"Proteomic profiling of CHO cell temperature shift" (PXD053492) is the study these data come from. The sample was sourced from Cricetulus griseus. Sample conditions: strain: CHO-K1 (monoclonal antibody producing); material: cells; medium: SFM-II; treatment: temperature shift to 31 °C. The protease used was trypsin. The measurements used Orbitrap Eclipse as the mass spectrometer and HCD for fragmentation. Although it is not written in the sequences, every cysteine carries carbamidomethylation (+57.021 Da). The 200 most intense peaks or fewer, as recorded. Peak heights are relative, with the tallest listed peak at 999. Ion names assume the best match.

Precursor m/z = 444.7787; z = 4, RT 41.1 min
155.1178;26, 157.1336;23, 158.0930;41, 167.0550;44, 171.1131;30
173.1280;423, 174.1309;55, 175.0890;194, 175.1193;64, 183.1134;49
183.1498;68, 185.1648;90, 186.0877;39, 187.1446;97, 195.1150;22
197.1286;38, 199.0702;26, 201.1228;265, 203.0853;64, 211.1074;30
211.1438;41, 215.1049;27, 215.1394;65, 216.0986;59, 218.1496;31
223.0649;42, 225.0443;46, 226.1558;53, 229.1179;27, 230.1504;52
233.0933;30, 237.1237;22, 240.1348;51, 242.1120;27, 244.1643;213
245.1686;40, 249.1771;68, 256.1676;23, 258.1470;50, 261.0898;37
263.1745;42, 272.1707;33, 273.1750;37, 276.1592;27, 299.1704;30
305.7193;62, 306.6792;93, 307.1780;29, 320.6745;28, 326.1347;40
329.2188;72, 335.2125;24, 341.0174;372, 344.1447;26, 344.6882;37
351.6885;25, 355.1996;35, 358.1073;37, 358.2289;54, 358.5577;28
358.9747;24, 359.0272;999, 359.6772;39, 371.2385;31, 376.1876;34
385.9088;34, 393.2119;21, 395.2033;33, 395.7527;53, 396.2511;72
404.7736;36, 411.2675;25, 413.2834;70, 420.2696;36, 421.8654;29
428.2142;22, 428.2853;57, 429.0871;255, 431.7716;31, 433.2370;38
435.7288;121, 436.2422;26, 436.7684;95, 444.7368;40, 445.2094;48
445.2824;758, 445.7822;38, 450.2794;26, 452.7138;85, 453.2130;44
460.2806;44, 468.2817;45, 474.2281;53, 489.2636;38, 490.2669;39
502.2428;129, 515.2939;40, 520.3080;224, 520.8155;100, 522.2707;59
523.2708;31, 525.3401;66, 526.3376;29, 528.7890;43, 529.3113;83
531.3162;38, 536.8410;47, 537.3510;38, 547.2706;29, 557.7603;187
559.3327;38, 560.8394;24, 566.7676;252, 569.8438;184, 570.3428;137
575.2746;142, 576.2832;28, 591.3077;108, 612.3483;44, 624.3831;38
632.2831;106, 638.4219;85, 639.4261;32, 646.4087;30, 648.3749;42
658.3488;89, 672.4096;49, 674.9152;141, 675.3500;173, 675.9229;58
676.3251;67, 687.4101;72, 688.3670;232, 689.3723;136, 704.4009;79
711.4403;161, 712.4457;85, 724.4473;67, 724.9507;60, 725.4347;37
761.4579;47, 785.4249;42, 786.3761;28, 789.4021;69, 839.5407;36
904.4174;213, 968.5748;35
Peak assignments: 244.1643: y2, 711.4403: y6, 839.5407: y7, 420.2696: y7^2, 968.5748: y8, 520.3080: y9^2, 569.8438: y10^2, 674.9152: y12^2, 450.2794: y12^3, 724.4473: y13^2, 201.1228: b2, 329.2188: b3, 428.2853: b4, 525.3401: b5, 263.1745: b5^2, 638.4219: b6, 404.7736: b8^2, 226.1558: y2-H2O, 355.1996: y3-H2O, 560.8394: y10-H2O^2, 183.1134: b2-H2O, 396.2511: b8-NH3^2, 460.2806: b9-H2O^2, 173.1280: a2, 468.2817: internal EKPL, 174.1309: a2 M+1, 245.1686: y2 M+1, 570.3428: y10^2 M+1, 639.4261: b6 M+1, 712.4457: y6 M+1, 724.9507: y13^2 M+1
First choice: VTKVPLVAEKPLKEPK (0.99)
Calculated mass: 1775.0921 Da
Intensity explained: 25%
Cleavages seen: 10 of 15
Neutral mass: 1775.086 Da